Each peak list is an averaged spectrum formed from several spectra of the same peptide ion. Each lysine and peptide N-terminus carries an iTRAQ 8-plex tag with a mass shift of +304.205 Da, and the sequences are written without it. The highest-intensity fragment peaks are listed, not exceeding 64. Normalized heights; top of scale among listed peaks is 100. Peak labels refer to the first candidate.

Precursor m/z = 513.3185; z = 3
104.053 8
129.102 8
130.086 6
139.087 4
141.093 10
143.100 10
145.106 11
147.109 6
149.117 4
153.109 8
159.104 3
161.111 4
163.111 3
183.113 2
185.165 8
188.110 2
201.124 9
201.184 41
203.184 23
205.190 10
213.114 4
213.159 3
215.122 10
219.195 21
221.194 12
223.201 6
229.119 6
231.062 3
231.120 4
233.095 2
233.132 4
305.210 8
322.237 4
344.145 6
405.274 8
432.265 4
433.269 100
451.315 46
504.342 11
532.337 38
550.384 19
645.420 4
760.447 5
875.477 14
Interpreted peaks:
y1 +K: 451.315
y2 +V: 550.384
b1 +Q: 433.269
b2 +V: 532.337
b3 +I: 645.420
b4 +D: 760.447
b5 +D: 875.477
a1: 405.274
a2: 504.342
int VI-CO: 185.165
int ID-CO: 201.124
int VI: 213.159
int ID: 229.119
int DD: 231.062
int IDD: 344.145
whole tag: 305.210
Hits:
1) QVIDDIVK: confident
Formula: C55[13C]14H120N16[15N]2O20
Calculated monoisotopic mass: 1536.9337 Da
Matched intensity: 55%
Order not shown by the fragments: none

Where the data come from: Organism of origin: Arabidopsis thaliana. Spectra were acquired by HCD fragmentation.